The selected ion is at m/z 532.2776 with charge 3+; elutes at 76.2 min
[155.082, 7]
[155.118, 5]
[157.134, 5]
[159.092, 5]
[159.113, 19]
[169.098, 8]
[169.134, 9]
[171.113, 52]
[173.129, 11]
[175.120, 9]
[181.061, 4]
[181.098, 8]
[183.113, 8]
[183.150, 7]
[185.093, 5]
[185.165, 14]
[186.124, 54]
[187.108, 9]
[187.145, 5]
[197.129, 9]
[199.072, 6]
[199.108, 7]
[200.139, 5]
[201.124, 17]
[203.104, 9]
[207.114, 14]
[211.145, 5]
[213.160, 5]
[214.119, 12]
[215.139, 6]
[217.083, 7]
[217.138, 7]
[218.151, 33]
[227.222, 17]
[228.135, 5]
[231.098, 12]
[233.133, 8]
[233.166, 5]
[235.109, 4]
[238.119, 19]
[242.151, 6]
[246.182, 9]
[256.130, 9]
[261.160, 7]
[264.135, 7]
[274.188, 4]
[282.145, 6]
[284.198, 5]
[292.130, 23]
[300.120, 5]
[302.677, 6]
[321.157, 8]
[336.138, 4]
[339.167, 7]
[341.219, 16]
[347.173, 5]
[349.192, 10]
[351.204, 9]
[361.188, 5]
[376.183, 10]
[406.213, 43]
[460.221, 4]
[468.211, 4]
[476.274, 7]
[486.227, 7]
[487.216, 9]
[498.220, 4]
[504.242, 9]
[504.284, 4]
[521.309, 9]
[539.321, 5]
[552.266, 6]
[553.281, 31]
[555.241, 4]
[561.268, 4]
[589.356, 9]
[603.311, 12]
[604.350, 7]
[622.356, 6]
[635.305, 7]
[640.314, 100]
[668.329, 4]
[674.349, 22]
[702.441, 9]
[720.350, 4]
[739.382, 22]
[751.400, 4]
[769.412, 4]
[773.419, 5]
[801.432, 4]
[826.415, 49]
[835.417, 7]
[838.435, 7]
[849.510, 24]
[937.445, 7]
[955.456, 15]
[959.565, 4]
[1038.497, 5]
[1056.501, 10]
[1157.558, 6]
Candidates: {"VALGPTTESVSFGMAK": "almost certain"}
Precursor error: +2.3 ppm | Explained intensity: 57% | Species: Danio rerio
Peaks accounted for: 155.082 int. GP | 159.113 int. SV-CO | 169.098 int. SV-H2O | 171.113 b(2) | 181.098 int. PT-H2O | 185.093 int. TT-H2O | 187.108 int. SV | 199.072 int. ES-H2O | 199.108 int. PT | 200.139 y(2)-H2O | 201.124 y(2)-NH3 | 203.104 int. TT | 207.114 int. SF-CO | 217.083 int. ES | 218.151 y(2) | 231.098 int. TE | 235.109 int. SF | 238.119 int. GPT-H2O | 242.151 int. ALG | 256.130 int. GPT | 284.198 b(3) | 292.130 int. SFG | 336.138 int. FGM | 341.219 b(4) | 349.192 y(3) | 361.188 y(7)-H2O²⁺ | 406.213 y(4) | 521.309 b(6)-H2O | 539.321 b(6) | 553.281 y(5) | 622.356 b(7)-H2O | 640.314 y(6) | 739.382 y(7) | 751.400 b(8)-H2O | 769.412 b(8) | 826.415 y(8) | 838.435 b(9)-H2O | 937.445 y(9)-H2O | 955.456 y(9) | 1038.497 y(10)-H2O | 1056.501 y(10) | 1157.558 y(11)

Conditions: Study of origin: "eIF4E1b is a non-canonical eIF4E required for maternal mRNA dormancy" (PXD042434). Species sampled: Danio rerio. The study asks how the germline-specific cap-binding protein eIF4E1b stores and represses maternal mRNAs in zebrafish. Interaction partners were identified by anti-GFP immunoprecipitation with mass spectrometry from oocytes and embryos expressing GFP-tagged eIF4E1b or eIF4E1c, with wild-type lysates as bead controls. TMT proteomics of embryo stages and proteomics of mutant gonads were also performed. Protein cleavage by trypsin. Fragmentation was done with HCD.